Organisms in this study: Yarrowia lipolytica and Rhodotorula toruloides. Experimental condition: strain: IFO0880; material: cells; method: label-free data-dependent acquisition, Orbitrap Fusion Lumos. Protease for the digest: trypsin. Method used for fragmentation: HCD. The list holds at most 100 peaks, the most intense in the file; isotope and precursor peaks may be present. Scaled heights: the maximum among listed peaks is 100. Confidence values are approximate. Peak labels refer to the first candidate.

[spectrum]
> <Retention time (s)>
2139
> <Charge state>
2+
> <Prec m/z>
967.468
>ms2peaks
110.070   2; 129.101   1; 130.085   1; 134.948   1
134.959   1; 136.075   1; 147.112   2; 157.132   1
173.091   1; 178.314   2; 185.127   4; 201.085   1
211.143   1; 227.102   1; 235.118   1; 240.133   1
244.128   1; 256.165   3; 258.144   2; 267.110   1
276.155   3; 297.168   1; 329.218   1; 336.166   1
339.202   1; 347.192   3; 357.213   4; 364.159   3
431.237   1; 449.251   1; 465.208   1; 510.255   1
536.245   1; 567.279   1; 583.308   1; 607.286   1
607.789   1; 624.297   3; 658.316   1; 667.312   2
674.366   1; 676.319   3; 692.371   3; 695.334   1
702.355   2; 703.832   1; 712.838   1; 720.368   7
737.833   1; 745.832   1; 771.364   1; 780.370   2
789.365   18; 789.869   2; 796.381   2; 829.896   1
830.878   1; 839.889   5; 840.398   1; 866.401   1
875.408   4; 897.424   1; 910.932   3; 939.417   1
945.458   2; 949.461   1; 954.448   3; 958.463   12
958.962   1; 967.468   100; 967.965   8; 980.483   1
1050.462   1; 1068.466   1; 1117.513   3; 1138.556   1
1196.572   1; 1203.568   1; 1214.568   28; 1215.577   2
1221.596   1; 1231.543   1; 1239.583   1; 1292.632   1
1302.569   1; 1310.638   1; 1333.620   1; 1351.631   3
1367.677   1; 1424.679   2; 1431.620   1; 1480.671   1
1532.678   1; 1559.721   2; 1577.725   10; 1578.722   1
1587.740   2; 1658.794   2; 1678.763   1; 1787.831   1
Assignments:
967.468 → p 2+
1214.568 → y12
789.365 → y15 2+
958.463 → p-H2O 2+
1577.725 → y15
967.965 → p 2+ 13C
720.368 → b7
839.889 → y16 2+
875.408 → y17 2+
357.213 → b4
185.127 → b2
256.165 → b3
954.448 → y10
692.371 → a7
624.297 → y6
1351.631 → y13
910.932 → y18 2+
364.159 → PEH internal
676.319 → y13 2+
347.192 → y3
1117.513 → y11
276.155 → y2
147.112 → y1
110.070 → imm(H)
1215.577 → y12 13C
258.144 → y2-H2O
1424.679 → b15
702.355 → b7-H2O
796.381 → y8
1658.794 → b17
780.370 → y15-H2O 2+
1587.740 → b16
667.312 → y13-H2O 2+
789.869 → y15 2+ 13C
1559.721 → y15-H2O
1787.831 → b18
695.334 → y7
136.075 → imm(Y)
339.202 → b4-H2O
129.101 → y1-H2O
583.308 → b6
958.962 → p-H2O 2+ 13C
157.132 → a2
510.255 → y4
1196.572 → y12-H2O
130.085 → y1-NH3
173.091 → AT internal
1310.638 → b13
866.401 → y17-H2O 2+
1480.671 → y14
897.424 → y9
1578.722 → y15 13C
267.110 → EH internal
1333.620 → y13-H2O
465.208 → TPEH internal
703.832 → b15-H2O 2+
980.483 → b9
1138.556 → b11
567.279 → y5
840.398 → y16 2+ 13C
1367.677 → b14
244.128 → AAT internal
201.085 → AE internal
329.218 → a4
1221.596 → b12-H2O
1678.763 → y16
829.896 → b17 2+
227.102 → PE internal
830.878 → y16-H2O 2+
1292.632 → b13-H2O
1239.583 → b12
235.118 → HP internal
712.838 → b15 2+
Putative IDs:
* IAATPEHPYGTTAGGYAEK (almost certain, 99%)
Bonds covered: 18 of 18; Measured neutral mass: 1932.921 Da; Peptide ends: one end was not made by the enzyme; Residues whose order the peaks leave open: none